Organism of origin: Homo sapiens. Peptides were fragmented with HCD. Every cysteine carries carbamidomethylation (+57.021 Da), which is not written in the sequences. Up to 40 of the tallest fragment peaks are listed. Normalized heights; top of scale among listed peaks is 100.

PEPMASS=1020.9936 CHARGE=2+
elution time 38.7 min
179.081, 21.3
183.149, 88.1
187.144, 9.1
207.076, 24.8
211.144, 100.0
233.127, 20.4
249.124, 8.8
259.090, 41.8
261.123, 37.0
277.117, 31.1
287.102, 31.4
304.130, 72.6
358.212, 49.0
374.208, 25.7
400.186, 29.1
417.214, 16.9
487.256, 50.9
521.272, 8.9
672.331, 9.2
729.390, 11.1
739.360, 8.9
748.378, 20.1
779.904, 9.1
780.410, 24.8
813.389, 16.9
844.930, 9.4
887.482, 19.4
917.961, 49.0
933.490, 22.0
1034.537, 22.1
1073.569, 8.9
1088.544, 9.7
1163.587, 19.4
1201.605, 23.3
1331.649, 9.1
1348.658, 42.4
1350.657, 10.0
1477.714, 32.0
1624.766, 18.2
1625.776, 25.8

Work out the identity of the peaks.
{"a1": 179.081, "b1": 207.076, "y2-H2O": 259.090, "b2": 304.130, "int(PLF)": 358.212, "b3": 417.214, "int(PLFE)": 487.256, "y13²⁺": 739.360, "y6": 748.378, "y16²⁺": 917.961, "y8": 933.490, "y9": 1034.537, "y10": 1163.587, "y12-NH3": 1331.649, "y12": 1348.658, "y13": 1477.714, "y14": 1624.766, "y14 13C": 1625.776}

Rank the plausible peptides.
#1 (+43.01)-YPLFEGQETGKKETIEE (99%)

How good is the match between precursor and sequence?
+1.9 ppm, based on a calculated m/z of 1020.9917.

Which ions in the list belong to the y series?
y6, y8, y9, y10, y12, y13, y14 and y16.

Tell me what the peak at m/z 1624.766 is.
The ion y14 accounts for m/z 1624.766: the last 14 residues (FEGQETGKKETIEE), charge 1+.